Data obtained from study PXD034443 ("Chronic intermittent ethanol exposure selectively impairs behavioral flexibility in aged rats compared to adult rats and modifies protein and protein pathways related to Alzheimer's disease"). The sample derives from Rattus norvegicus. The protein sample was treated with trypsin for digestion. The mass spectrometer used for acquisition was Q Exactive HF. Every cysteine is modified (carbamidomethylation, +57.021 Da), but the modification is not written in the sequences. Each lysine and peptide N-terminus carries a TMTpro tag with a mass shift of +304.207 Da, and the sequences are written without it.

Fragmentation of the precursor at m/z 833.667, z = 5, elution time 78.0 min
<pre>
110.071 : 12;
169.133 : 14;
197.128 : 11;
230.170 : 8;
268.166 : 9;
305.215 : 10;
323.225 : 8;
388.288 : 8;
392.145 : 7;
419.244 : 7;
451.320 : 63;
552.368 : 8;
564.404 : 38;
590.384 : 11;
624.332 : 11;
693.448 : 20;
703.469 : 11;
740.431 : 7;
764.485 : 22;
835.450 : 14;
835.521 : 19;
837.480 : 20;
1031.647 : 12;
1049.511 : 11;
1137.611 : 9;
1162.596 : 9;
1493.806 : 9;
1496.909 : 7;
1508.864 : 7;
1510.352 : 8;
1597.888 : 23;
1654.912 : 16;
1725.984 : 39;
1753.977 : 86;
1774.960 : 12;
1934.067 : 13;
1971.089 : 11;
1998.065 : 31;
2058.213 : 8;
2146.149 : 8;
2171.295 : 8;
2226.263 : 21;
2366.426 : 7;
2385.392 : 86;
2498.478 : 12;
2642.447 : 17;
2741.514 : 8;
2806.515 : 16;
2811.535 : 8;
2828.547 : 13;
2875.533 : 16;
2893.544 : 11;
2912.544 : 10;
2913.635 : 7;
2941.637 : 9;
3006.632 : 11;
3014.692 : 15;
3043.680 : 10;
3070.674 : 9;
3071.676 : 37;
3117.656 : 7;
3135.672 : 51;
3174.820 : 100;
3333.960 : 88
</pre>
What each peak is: 110.071 is imm H, 305.215 is whole tag, 451.320 is y1+, 564.404 is y2+, 590.384 is b3+, 693.448 is y3+, 703.469 is b4+, 740.431 is b11-H2O++, 764.485 is y4+, 835.450 is b13++, 835.521 is y5+, 1031.647 is y7+, 1493.806 is b22-H2O++
Suggested sequence: SVVLM(+15.99)SHLGRPDGVPMPDKYSLEPVAAELK
P(correct): 90%
Other candidates: none found
Mods: oxidation on M5
Source protein: Phosphoglycerate kinase 1 (Pgk1, P16617)
Location: 57-86
Organism: Rattus norvegicus
Precursor neutral mass: 4163.299 Da